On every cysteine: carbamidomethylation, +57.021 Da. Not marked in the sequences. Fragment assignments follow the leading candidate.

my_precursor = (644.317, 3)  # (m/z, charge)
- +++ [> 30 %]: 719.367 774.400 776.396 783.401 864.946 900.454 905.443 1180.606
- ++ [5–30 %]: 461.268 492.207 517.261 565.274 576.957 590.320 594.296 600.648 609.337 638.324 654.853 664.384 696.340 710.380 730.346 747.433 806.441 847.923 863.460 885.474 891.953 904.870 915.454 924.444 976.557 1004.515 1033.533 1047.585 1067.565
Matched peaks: y5 = 461.268; y6 = 590.320; y7 = 776.396; y8 = 905.443; y9 = 1033.533; y9(2+) = 517.261; y10 = 1180.606; y11(2+) = 654.853; y12(2+) = 719.367; y13(2+) = 783.401; y14(2+) = 864.946; y14(3+) = 576.957; y15(2+) = 900.454; y12-H2O(2+) = 710.380; y13-H2O(2+) = 774.400; y15-NH3(2+) = 891.953; prec-H2O(3+) = 638.324; internal AYQE = 492.207
Best candidate: MAYQEKFKEWESAGVK [0.99]
Chemical formula: C88H131N21O26S
Calculated monoisotopic mass: 1929.9295 Da
Explained intensity: 75%
Backbone bonds with an ion: 11 of 15
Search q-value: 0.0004
From protein: F9L1.8 protein (FNRL, Q9XI55)
Protein's organism: Arabidopsis thaliana
Residues whose order the peaks leave open: S12-K16

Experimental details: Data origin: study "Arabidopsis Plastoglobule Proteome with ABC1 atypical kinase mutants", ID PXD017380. This one is from Arabidopsis thaliana. Conditions of this sample: strain: Col-0; time: 2.5 weeks growth; medium: soil, 16 hour photoperiod. Protease: trypsin. Instrument: Q Exactive.